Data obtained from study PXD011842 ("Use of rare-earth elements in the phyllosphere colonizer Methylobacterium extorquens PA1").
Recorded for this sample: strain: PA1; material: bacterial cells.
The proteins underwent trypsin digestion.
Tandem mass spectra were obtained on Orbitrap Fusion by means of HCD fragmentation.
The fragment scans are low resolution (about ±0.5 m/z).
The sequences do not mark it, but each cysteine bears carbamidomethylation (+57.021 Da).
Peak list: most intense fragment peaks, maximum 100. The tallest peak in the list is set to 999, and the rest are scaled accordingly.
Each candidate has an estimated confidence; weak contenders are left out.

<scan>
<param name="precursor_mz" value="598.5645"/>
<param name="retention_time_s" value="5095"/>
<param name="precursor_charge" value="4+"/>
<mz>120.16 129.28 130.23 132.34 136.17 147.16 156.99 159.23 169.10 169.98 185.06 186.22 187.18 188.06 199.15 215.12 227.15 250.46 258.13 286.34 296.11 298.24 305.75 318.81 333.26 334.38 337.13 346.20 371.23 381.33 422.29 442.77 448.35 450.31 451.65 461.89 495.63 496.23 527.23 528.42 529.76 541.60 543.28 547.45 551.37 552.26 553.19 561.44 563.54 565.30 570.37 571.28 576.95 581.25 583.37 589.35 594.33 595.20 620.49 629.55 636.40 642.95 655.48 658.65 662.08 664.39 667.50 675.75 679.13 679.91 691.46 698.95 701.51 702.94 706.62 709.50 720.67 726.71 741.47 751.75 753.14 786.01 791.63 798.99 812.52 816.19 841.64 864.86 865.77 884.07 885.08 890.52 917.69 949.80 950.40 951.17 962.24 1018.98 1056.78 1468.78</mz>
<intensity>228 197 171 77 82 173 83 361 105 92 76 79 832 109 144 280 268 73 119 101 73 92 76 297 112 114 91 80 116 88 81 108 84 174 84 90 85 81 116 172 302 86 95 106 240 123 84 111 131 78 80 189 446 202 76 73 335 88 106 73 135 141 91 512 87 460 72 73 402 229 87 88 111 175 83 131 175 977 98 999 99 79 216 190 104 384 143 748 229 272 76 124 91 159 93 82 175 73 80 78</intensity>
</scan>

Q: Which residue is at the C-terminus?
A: The residue is lysine (K).

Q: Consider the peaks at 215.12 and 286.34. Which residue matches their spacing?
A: gap=71.22; residue=alanine (A); residue mass=71.04

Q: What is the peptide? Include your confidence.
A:
#1 DVAAHGIPEWEELREIASQIK: 99%

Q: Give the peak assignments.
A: y12^2+ 751.75, y19^3+ 726.71, a2 187.18, y14^2+ 864.86, y11^2+ 658.65, b7 664.39, y14^3+ 576.95, y17^3+ 679.13, y13^2+ 816.19, W immonium 159.23, b10-18^2+ or y9^2+ 529.76, b2 215.12, b6 551.37, y18^3+ 702.94, y1 147.16, y5-18 528.42, y16^2+ 949.80, a7 636.40, b9 890.52, a3 258.13, y3-17 371.23, b3 286.34, b8^2+ 381.33

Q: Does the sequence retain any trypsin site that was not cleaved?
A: 1 found, after R14.

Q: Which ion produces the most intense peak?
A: The signal at m/z 751.75 is annotated y12^2+: the last 12 residues (WEELREIASQIK), charge 2+.

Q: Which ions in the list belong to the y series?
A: y1, y11, y12, y13, y14, y16, y17, y18 and y19.

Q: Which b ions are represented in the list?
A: b2, b3, b6, b7, b8 and b9.